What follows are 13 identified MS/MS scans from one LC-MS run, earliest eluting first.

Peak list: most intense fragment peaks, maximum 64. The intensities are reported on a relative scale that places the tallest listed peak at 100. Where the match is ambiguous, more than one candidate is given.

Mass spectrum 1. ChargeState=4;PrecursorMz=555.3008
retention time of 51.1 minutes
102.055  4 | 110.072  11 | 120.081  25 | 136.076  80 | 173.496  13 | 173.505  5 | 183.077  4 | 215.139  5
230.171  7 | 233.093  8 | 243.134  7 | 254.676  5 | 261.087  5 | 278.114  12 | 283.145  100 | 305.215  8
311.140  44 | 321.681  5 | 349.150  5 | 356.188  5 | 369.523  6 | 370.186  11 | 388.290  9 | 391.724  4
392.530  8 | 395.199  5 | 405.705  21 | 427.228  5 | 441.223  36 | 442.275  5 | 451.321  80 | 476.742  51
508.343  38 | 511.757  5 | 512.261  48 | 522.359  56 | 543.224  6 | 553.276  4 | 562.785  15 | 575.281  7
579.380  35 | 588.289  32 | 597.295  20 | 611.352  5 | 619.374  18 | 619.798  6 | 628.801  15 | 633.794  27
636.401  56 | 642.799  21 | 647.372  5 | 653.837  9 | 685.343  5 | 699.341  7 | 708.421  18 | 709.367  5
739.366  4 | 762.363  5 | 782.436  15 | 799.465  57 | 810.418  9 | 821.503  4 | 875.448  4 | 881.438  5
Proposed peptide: (+304.21)-HC(+57.02)HAAAATC(+57.02)ILEAGK(+304.21)
Assignment confidence: 0.99
Modified residues: a TMTpro tag on the N-terminus, carbamidomethylation on C2, carbamidomethylation on C9 and a TMTpro tag on K15 | Precursor error: +4.4 ppm | Explained intensity: 39%
Labelled peaks:
mz,ion
102.055,Imm-E
110.072,Imm-H
254.676,y2++
305.215,cleaved tag
370.186,b3++
405.705,b4++
441.223,b5++
442.275,b1
451.321,y1
476.742,b6++
508.343,y2
512.261,b7++
562.785,b8++
579.380,y3
633.794,b9-H2O++
642.799,b9++
699.341,b10++
708.421,y4
739.366,b3
821.503,y5
881.438,b5

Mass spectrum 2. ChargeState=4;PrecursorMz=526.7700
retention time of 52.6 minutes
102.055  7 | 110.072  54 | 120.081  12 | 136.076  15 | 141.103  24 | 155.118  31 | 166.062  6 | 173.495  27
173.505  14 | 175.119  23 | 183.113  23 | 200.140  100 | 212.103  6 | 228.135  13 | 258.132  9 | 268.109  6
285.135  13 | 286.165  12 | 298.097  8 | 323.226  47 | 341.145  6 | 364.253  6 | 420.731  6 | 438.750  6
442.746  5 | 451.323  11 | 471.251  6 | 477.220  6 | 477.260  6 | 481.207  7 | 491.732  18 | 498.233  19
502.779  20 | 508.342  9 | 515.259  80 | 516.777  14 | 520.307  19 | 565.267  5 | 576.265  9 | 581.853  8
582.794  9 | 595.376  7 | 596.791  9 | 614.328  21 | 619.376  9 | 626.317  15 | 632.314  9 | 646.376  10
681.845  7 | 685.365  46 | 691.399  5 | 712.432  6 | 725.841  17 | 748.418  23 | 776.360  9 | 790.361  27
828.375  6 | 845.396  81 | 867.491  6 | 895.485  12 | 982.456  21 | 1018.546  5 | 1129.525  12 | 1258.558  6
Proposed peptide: (+304.21)-NIGASVEFHC(+57.02)AVPNER
Assignment confidence: 0.99
Modified residues: a TMTpro tag on the N-terminus and carbamidomethylation on C10 | Precursor error: +0.8 ppm | Explained intensity: 39%
Labelled peaks:
mz,ion
102.055,Imm-E
110.072,Imm-H
120.081,Imm-F
175.119,y1
258.132,y4++
341.145,internal-PNE
491.732,y8++
498.233,y4-NH3
515.259,y4
565.267,y9++
614.328,y5
685.365,y6
828.375,y7-NH3
845.396,y7
982.456,y8
1129.525,y9
1258.558,y10

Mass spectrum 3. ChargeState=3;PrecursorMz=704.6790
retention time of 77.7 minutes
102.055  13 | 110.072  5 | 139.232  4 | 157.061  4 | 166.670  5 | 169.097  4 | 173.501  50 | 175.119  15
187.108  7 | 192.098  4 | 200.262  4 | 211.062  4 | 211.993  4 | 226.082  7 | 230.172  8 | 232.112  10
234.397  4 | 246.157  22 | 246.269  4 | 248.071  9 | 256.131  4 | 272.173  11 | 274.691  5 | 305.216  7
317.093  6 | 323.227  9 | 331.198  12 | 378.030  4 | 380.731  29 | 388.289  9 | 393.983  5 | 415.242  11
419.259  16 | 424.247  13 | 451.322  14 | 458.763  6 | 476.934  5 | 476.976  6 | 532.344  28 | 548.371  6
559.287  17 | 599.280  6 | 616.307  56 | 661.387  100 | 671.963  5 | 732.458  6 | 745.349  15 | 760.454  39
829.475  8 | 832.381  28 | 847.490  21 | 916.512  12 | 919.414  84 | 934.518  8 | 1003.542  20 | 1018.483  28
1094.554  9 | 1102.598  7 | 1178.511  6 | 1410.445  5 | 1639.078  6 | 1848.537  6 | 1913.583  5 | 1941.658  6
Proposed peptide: (+304.21)-NLEVSSC(+57.02)VSSEGPSEAR
Assignment confidence: 0.99
Modified residues: a TMTpro tag on the N-terminus and carbamidomethylation on C7 | Precursor error: +1.2 ppm | Explained intensity: 63%
Labelled peaks:
mz,ion
102.055,Imm-E
169.097,internal-VS-H2O
175.119,y1
187.108,internal-VS
246.157,y2
248.071,internal-SC(+57.02)
305.216,cleaved tag
419.259,b1
532.344,b2
559.287,y5
599.280,y6-NH3
616.307,y6
661.387,b3
732.458,a4
745.349,y7
760.454,b4
829.475,b5-H2O
832.381,y8
847.490,b5
916.512,b6-H2O
919.414,y9
934.518,b6
1018.483,y10
1094.554,b7
1178.511,y11

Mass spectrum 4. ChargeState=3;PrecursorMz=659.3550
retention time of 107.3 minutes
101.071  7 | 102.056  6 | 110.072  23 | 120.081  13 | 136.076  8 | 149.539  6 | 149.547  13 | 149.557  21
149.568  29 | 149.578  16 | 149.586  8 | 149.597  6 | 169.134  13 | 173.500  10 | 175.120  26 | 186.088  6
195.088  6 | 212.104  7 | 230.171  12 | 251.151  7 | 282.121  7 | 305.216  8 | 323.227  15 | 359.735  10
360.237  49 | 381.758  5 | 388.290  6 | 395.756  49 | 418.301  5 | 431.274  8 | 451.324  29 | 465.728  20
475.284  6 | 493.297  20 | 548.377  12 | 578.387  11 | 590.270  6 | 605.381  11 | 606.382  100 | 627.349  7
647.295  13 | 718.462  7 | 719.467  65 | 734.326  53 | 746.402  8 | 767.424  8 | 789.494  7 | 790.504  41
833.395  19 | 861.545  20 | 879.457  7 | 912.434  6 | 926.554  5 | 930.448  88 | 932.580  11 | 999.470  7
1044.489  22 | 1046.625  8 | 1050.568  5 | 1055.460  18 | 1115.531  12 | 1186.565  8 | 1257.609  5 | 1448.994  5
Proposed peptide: (+304.21)-TSILAAANPVSGHYDR
Assignment confidence: 0.99
Modified residues: a TMTpro tag on the N-terminus | Precursor error: -0.8 ppm | Explained intensity: 58%
Labelled peaks:
mz,ion
110.072,Imm-H
136.076,Imm-Y
175.120,y1
186.088,internal-AN
195.088,internal-GH
212.104,internal-NP
282.121,internal-SGH
305.216,cleaved tag
465.728,y8++
475.284,b2-H2O
493.297,b2
578.387,a3
590.270,y4
606.382,b3
647.295,y5
719.467,b4
734.326,y6
790.504,b5
833.395,y7
861.545,b6
912.434,y8-H2O
930.448,y8
932.580,b7
1044.489,y9
1046.625,b8
1115.531,y10
1186.565,y11
1257.609,y12

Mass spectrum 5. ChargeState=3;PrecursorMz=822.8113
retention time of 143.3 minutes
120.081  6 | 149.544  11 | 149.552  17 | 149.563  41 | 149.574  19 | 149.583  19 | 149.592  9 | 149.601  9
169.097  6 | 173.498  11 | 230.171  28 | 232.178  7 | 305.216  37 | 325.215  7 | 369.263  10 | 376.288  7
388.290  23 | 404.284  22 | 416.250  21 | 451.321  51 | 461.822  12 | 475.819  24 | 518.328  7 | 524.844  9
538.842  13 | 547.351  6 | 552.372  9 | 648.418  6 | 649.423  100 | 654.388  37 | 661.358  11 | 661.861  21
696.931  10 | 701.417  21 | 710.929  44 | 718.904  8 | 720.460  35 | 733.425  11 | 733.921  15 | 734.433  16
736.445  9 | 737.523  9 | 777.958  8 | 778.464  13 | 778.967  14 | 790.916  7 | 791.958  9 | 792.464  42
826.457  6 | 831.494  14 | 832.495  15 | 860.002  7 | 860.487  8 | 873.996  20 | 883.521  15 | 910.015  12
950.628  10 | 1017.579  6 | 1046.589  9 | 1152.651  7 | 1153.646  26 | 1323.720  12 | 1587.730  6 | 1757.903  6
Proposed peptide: (+304.21)-VNK(+304.21)PMELYYAPTK(+304.21)
Assignment confidence: 0.99
Modified residues: a TMTpro tag on the N-terminus, a TMTpro tag on K3 and a TMTpro tag on K13 | Precursor error: -2.2 ppm | Explained intensity: 46%
Labelled peaks:
mz,ion
169.097,internal-AP
305.216,cleaved tag
325.215,y3++
376.288,a1
404.284,b1
451.321,y1
475.819,b3++
518.328,b2
547.351,internal-NK(+304.21)
552.372,y2
649.423,y3
654.388,b6++
710.929,b7++
720.460,y4
792.464,b8++
873.996,b9++
883.521,y5
950.628,b3
1046.589,y6

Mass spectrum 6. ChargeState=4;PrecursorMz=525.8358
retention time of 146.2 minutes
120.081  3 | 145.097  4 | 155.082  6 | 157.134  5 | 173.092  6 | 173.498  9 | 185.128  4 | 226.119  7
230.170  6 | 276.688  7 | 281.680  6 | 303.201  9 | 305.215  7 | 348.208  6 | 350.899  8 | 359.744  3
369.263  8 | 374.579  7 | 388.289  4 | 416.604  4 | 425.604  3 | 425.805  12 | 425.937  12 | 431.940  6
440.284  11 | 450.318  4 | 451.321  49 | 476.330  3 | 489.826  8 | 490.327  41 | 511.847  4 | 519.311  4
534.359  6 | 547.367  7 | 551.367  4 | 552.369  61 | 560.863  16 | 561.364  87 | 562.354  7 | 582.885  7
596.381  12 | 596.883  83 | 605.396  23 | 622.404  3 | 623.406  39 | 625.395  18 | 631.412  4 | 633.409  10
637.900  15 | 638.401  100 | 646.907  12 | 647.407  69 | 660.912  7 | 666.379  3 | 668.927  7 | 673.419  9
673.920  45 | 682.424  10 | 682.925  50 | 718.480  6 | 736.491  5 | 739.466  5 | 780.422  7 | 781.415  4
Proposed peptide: (+304.21)-K(+304.21)LEAAATALATK(+304.21)
Assignment confidence: 0.99
Modified residues: a TMTpro tag on the N-terminus, a TMTpro tag on K1 and a TMTpro tag on K12 | Precursor error: +0.2 ppm | Explained intensity: 73%
Labelled peaks:
mz,ion
145.097,internal-AT-CO
155.082,internal-AT-H2O
157.134,internal-AL-CO
173.092,internal-AT
185.128,internal-AL
276.688,y2++
303.201,y3-H2O++
305.215,cleaved tag
359.744,y4-H2O++
369.263,b1++
425.805,b2++
451.321,y1
490.327,b3++
534.359,y2-H2O
552.369,y2
561.364,b5++
596.883,b6++
605.396,y3-H2O
623.406,y3
638.401,b7-H2O++
647.407,b7++
673.920,b8-H2O++
682.925,b8++
718.480,y4-H2O
736.491,y4
739.466,b9++

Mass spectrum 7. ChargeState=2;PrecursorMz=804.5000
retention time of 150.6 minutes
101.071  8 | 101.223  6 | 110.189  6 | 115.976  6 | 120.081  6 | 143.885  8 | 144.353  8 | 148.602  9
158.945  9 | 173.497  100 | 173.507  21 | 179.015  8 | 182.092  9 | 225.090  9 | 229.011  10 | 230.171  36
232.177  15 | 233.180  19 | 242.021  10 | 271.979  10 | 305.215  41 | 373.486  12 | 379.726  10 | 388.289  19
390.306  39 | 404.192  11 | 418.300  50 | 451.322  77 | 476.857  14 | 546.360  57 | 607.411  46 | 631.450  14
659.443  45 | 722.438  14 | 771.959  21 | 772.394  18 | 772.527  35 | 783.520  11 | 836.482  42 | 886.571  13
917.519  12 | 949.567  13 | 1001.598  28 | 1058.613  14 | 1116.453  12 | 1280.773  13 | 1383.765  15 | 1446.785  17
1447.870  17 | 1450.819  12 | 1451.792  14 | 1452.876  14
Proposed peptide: (+304.21)-IQLINDGVK(+304.21)
Assignment confidence: 0.99
Modified residues: a TMTpro tag on the N-terminus and a TMTpro tag on K9 | Precursor error: -3.0 ppm | Explained intensity: 50%
Labelled peaks:
mz,ion
101.071,Imm-Q
305.215,cleaved tag
390.306,a1
418.300,b1
451.322,y1
546.360,b2
607.411,y3
631.450,a3
659.443,b3
722.438,y4
772.527,b4
836.482,y5
886.571,b5
949.567,y6
1001.598,b6
1058.613,b7

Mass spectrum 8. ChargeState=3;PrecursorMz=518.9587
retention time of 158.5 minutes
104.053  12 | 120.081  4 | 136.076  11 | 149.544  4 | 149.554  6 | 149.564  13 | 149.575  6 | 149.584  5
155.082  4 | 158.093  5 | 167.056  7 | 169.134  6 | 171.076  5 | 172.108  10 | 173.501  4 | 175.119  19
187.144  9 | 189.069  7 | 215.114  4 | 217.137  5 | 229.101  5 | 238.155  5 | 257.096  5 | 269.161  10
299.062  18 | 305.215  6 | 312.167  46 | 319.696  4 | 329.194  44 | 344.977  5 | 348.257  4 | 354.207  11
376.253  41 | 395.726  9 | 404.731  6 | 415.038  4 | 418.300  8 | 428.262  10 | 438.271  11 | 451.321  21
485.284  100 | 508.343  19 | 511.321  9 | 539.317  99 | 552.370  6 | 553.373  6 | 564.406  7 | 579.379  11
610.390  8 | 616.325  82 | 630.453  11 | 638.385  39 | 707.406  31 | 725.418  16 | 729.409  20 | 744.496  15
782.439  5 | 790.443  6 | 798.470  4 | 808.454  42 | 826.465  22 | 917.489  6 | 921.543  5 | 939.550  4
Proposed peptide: (+304.21)-AYVSTLMGVPGR
Assignment confidence: 0.99
Modified residues: a TMTpro tag on the N-terminus | Precursor error: -1.1 ppm | Explained intensity: 71%
Labelled peaks:
mz,ion
104.053,Imm-M
136.076,Imm-Y
155.082,internal-PG
158.093,y1-NH3
175.119,y1
189.069,internal-MG
215.114,y2-NH3
305.215,cleaved tag
312.167,y3-NH3
329.194,y3
348.257,a1
376.253,b1
428.262,y4
485.284,y5
511.321,a2
539.317,b2
610.390,a3
616.325,y6
638.385,b3
707.406,b4-H2O
725.418,b4
729.409,y7
798.470,a5
808.454,b5-H2O
826.465,b5
917.489,y9
921.543,b6-H2O
939.550,b6

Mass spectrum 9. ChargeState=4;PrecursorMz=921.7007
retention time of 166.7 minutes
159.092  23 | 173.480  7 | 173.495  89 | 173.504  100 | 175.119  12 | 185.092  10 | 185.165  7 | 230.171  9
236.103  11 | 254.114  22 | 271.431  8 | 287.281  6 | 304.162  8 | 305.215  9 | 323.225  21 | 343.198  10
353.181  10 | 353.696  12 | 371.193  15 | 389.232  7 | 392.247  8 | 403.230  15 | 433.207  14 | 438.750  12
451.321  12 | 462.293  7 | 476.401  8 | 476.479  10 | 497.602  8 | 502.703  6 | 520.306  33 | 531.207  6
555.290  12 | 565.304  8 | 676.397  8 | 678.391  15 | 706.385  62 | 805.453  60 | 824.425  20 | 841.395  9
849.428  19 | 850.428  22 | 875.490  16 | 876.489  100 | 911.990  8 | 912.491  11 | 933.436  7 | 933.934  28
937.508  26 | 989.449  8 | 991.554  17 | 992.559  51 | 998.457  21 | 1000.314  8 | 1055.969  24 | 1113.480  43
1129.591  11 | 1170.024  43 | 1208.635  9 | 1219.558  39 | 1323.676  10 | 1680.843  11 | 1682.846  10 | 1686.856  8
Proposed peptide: (+304.21)-SQWVAPSSVVLDDEGQNEDDVEK(+304.21)DEER
Assignment confidence: 0.99
Modified residues: a TMTpro tag on the N-terminus and a TMTpro tag on K23 | Precursor error: +0.1 ppm | Explained intensity: 49%
Labelled peaks:
mz,ion
159.092,Imm-W
175.119,y1
185.092,internal-PS
304.162,y2
305.215,cleaved tag
371.193,internal-PSSV
392.247,b1
433.207,y3
520.306,b2
531.207,y4-NH3
555.290,y6++
678.391,a3
706.385,b3
805.453,b4
841.395,y11++
876.489,b5
933.934,y13++
989.449,y14-H2O++
998.457,y14++
1055.969,y15++
1113.480,y16++
1129.591,b8-H2O
1170.024,y17++
1208.635,y7
1219.558,y18++
1323.676,y8

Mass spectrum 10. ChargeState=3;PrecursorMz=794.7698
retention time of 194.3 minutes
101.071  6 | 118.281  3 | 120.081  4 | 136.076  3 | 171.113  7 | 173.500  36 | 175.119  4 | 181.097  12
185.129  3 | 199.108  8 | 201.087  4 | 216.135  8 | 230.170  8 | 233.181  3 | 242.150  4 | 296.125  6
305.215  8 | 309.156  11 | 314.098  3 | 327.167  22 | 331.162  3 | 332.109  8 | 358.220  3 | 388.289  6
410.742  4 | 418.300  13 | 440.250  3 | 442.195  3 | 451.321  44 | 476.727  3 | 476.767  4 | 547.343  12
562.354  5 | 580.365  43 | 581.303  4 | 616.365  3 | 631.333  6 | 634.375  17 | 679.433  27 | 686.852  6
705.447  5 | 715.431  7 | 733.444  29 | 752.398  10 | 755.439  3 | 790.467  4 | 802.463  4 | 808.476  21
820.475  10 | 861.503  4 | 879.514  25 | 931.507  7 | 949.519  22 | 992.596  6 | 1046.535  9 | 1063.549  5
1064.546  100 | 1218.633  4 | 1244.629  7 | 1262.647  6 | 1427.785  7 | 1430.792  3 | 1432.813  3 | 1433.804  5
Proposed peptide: (+304.21)-LESVSEDPTQLAEVEK(+304.21)
Assignment confidence: 0.99
Modified residues: a TMTpro tag on the N-terminus and a TMTpro tag on K16 | Precursor error: +2.2 ppm | Explained intensity: 78%
Labelled peaks:
mz,ion
101.071,Imm-Q
171.113,internal-PT-CO
181.097,internal-PT-H2O
185.129,internal-LA
199.108,internal-PT
201.087,internal-AE
242.150,internal-QL
305.215,cleaved tag
309.156,internal-PTQ-H2O
314.098,internal-SED-H2O
327.167,internal-PTQ
332.109,internal-SED
418.300,b1
440.250,internal-PTQL
442.195,internal-DPTQ
451.321,y1
547.343,b2
562.354,y2-H2O
580.365,y2
616.365,b3-H2O
634.375,b3
679.433,y3
705.447,a4
715.431,b4-H2O
733.444,b4
790.467,y4-H2O
802.463,b5-H2O
808.476,y4
820.475,b5
861.503,y5-H2O
879.514,y5
931.507,b6-H2O
949.519,b6
992.596,y6
1046.535,b7-H2O
1064.546,b7
1244.629,b9-H2O
1262.647,b9

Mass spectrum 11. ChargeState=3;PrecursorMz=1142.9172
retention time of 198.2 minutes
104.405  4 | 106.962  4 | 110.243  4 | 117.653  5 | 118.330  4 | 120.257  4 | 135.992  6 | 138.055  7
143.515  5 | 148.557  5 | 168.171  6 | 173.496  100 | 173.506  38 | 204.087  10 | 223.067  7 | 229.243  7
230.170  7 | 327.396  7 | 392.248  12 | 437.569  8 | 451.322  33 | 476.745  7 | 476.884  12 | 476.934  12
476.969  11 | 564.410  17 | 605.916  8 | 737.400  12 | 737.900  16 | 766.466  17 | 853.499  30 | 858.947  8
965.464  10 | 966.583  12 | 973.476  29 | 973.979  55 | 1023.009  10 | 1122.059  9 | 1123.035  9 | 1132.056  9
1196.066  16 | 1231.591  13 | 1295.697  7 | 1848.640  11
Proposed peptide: (+304.21)-SPQRPFPMIDENNDVSEEALSSDIK(+304.21)
Assignment confidence: 0.90
Modified residues: a TMTpro tag on the N-terminus and a TMTpro tag on K25 | Precursor error: +0.8 ppm | Explained intensity: 41%
Labelled peaks:
mz,ion
392.248,b1
451.322,y1
564.410,y2
737.400,b10++
737.900,b10++ M+1
766.466,y4
853.499,y5
858.947,b12++
966.583,y6
973.476,b14++
973.979,b14++ M+1
1023.009,b15++
1295.697,y9

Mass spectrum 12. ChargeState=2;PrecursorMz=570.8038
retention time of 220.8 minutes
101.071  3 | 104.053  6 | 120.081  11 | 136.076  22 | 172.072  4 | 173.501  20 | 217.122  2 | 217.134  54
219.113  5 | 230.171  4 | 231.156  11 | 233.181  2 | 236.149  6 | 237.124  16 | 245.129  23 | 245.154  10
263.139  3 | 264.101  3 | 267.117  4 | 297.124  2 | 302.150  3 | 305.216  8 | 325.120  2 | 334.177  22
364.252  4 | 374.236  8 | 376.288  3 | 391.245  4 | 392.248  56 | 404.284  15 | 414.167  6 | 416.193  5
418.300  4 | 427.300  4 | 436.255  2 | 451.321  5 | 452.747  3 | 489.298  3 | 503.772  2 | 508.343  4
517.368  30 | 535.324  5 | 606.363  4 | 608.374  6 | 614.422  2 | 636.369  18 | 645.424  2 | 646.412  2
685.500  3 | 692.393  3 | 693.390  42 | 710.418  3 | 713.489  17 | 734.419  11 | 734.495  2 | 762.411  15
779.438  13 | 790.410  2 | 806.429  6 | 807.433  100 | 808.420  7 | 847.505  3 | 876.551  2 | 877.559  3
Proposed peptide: (+304.21)-SPFGNPFA
Assignment confidence: 0.99
Modified residues: a TMTpro tag on the N-terminus | Precursor error: -0.5 ppm | Explained intensity: 59%
Labelled peaks:
mz,ion
120.081,Imm-F
172.072,internal-GN
217.134,internal-PF-CO
219.113,y2-H2O
237.124,y2
245.129,internal-PF
302.150,internal-PFG
305.216,cleaved tag
334.177,y3
364.252,a1
392.248,b1
416.193,internal-PFGN
489.298,b2
608.374,a3
636.369,b3
693.390,b4
779.438,a5
790.410,b5-NH3
807.433,b5

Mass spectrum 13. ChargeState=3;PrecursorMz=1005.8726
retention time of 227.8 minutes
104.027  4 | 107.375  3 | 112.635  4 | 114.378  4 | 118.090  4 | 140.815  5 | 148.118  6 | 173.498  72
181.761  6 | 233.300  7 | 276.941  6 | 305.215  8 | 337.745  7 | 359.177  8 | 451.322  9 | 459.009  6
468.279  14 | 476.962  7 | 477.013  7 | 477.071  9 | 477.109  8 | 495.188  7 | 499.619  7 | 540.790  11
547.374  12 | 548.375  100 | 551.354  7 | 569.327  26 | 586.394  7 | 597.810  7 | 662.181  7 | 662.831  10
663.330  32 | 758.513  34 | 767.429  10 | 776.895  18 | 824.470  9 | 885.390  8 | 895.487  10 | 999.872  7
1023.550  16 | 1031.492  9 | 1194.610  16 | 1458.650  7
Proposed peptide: (+304.21)-YTPTQQGNMQVLVTYGGDPIPK(+304.21)
Assignment confidence: 0.90
Modified residues: a TMTpro tag on the N-terminus and a TMTpro tag on K22 | Precursor error: -2.4 ppm | Explained intensity: 44%
Labelled peaks:
mz,ion
305.215,cleaved tag
359.177,internal-MQV
451.322,y1
468.279,b1
548.375,y2
569.327,b2
758.513,y4
767.429,b4
895.487,b5
999.872,parent-H2O+++
1023.550,b6
1194.610,b8

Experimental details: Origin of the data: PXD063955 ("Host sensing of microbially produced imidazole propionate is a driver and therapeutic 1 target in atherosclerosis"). This sample is of Mus musculus origin. The study tests whether the microbial metabolite imidazole propionate (ImP) drives atherosclerosis through the imidazoline-1 receptor in myeloid cells. Mouse bone marrow-derived macrophages and embryonic fibroblasts were treated in vitro with or without ImP (10 µM), with or without the receptor antagonist AGN192403, for 3 h, then analysed by proteomics and phosphoproteomics. The proteins underwent trypsin digestion. Mass spectrometer: Orbitrap Fusion. Fragmentation method: HCD.